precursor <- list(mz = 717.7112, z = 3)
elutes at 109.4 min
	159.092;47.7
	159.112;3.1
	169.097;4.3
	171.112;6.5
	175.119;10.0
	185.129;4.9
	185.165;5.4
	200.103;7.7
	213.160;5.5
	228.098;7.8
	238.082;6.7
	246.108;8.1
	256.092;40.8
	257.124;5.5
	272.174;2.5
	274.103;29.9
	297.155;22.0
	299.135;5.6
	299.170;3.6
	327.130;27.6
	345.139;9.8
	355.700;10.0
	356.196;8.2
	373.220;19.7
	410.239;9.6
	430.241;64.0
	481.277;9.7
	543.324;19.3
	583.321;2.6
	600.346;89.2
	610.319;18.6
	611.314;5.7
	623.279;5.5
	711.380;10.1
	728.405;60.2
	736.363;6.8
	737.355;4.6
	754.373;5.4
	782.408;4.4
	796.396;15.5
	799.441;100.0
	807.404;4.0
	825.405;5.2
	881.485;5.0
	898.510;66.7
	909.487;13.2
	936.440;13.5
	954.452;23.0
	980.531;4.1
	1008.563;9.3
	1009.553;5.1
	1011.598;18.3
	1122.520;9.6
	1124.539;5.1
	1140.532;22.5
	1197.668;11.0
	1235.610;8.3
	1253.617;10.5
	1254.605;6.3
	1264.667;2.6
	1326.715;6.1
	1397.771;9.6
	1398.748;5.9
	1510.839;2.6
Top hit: DGTAPAQLAEWLVAQGLGPTR (almost certain)
Mass error: -0.1 ppm | Matched intensity: 89% | Bond coverage: 15 of 20 | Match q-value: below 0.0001 | Protein match: Precorrin-6y C5,15-methyltransferase (Decarboxylating), CbiE subunit (Pden_2538, A1B531) | Organism: Paracoccus denitrificans | Observed mass: 2150.112 Da | Order not shown by the fragments: D1-T3, P5-Q7, P19-T20
Assigned peaks: y8 799.441, y6 600.346, y9 898.510, y4 430.241, y7 728.405, immonium W 159.092, b3-H2O 256.092, b3 274.103, b4-H2O 327.130, b10 954.452, b11 1140.532, internal PAQ 297.155, y3 373.220, y5 543.324, internal PAQLAE 610.319, y10 1011.598, b10-H2O 936.440, y11 1197.668, b12 1253.617, y7-NH3 711.380, y7-H2O 2+ 355.700, y1 175.119, b4 345.139, internal PAQLA 481.277, b11-H2O 1122.520, internal PAQL 410.239, b12-H2O 1235.610, y3-NH3 356.196, a3 246.108, internal AQ 200.103, b8-H2O 736.363, internal VA 171.112, y12 1326.715, b7-H2O 623.279, internal LV 213.160, internal AQG 257.124, internal LV-CO 185.165, b8 754.373, b9 825.405, y20-H2O 2+ 1009.553, y9-NH3 881.485, internal LA 185.129, y8-NH3 782.408, internal AP 169.097, b9-H2O 807.404, internal VAQ 299.170, y6-NH3 583.321, y14 1510.839

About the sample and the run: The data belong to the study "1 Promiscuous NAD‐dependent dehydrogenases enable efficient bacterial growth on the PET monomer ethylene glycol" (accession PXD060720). The sample comes from Paracoccus denitrificans SD1. Sample details: material: cells. The peptides result from digestion with trypsin. Fragmentation was carried out by HCD, with Orbitrap Exploris 480 as the instrument.